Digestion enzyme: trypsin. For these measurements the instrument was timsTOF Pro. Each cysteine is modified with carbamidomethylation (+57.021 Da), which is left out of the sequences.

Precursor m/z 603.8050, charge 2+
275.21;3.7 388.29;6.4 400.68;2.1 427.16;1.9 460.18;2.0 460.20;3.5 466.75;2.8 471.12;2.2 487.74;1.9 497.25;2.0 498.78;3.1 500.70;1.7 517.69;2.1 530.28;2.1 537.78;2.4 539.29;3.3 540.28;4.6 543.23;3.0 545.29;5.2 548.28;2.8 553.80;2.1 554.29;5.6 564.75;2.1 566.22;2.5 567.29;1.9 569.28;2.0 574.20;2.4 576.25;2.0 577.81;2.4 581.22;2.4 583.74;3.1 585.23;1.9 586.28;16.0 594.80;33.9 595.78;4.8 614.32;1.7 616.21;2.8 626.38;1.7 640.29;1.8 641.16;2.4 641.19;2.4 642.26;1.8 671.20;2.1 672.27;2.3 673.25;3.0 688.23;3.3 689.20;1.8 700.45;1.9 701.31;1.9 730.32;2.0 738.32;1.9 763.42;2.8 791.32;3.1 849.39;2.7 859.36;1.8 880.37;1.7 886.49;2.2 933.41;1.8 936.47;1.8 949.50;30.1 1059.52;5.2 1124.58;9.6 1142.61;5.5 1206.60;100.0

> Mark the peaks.
275.21: y2, 388.29: y3, 466.75: y8-NH3++, 530.28: y9-H2O++, 539.29: y9++, 594.80: parent-H2O++, 688.23: b6-H2O, 949.50: y8, 1206.60: parent

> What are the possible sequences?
{"EQGEM(+15.99)DIIKK": 0.99}

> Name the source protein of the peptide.
Altered inheritance of mitochondria protein 41, mitochondrial (AIM41, Q12032), residues 105 to 114.

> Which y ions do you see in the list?
y2, y3, y8 and y9.

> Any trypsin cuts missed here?
Missed cleavage count: 1; located after K9.

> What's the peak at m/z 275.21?
The ion observed at m/z 275.21 is y2. It represents the last 2 residues (KK), charge 1+.